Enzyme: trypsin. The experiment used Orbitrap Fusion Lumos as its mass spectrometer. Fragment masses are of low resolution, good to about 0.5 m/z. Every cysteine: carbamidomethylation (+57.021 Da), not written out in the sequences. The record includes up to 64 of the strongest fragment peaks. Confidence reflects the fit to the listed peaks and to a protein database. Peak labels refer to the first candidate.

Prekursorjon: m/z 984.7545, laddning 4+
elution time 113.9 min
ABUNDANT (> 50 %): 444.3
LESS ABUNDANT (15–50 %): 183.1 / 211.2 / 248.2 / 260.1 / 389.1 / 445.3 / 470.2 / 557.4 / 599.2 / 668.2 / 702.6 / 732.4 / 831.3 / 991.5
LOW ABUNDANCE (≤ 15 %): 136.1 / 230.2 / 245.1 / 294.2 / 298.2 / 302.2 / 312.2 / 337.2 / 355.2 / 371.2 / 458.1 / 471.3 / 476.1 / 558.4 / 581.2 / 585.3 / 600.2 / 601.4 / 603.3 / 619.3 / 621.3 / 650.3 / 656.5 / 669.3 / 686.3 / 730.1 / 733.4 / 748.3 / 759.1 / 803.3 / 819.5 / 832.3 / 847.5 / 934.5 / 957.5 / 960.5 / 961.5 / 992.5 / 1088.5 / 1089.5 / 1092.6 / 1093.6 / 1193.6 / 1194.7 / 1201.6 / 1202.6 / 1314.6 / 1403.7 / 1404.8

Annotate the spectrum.
y4 444.3
b5 470.2
y13^2 702.6
a2 183.1
b6 599.2
b7-H2O 668.2
y21^3 732.4
y4 13C 445.3
y2 248.2
b8-H2O 831.3
b2 211.2
y5 557.4
y9 991.5
y11 1193.6
b7 686.3
b3 298.2
y9 13C 992.5
y13 13C 1404.8
y13 1403.7
imm(Y) 136.1
y7 819.5
b12-H2O or b24-H2O^2 1201.6
y11 13C 1194.7
b22^2 1088.5
y10 1092.6
b6-H2O 581.2
b6 13C 600.2
b5 13C 471.3
y14^2 759.1
b4-H2O 337.2
y5 13C 558.4
y10 13C 1093.6
y6 656.5
y2-H2O 230.2
b4 355.2
y8 934.5

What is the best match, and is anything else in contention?
(pyro)-QVSGDESYLDAAPLAELHAPAGMILPITTGDYVIPVTK
How sure: 0.99
Other possibilities: none

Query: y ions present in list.
y2, y4, y5, y6, y7, y8, y9, y10, y11, y13, y14 and y21.